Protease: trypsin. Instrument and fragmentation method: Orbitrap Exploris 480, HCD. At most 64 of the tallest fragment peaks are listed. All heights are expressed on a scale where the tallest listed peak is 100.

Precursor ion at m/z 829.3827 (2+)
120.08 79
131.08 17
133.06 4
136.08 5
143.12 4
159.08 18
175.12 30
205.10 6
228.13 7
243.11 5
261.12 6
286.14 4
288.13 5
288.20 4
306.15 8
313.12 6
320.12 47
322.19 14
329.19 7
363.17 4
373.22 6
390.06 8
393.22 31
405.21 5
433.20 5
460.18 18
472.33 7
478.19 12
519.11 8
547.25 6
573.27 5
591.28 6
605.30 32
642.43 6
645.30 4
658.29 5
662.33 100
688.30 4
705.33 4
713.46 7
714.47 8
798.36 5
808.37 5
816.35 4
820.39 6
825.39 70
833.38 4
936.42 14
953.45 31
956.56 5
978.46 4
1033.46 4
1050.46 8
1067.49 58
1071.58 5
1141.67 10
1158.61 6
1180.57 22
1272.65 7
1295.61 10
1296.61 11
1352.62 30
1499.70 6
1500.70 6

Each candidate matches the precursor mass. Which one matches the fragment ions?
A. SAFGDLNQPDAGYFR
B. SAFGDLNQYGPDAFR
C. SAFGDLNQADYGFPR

Choice B (SAFGDLNQYGPDAFR). Matched fragment ions of the b and y series: 16 for A, 19 for B and 15 for C.

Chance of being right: 99%
Peak identities:
120.08	F immonium
131.08	a2
136.08	Y immonium
159.08	b2
175.12	y1
205.10	FG internal
228.13	LN internal
243.11	NQ internal
286.14	GDL internal
288.13	b3-18
306.15	b3
320.12	FGD internal
322.19	y2
363.17	b4
393.22	y3
460.18	b5-18
478.19	b5
573.27	b6-18
591.28	b6
605.30	y5
645.30	y6-17
662.33	y6
688.30	b7-17
705.33	b7
808.37	y7-17
816.35	b8-17
820.39	prec-18^2+
825.39	y7
833.38	b8
936.42	y8-17
953.45	y8
1050.46	y9-17
1067.49	y9
1180.57	y10
1295.61	y11
1296.61	y11 13C
1352.62	y12
1499.70	y13
1500.70	y13 13C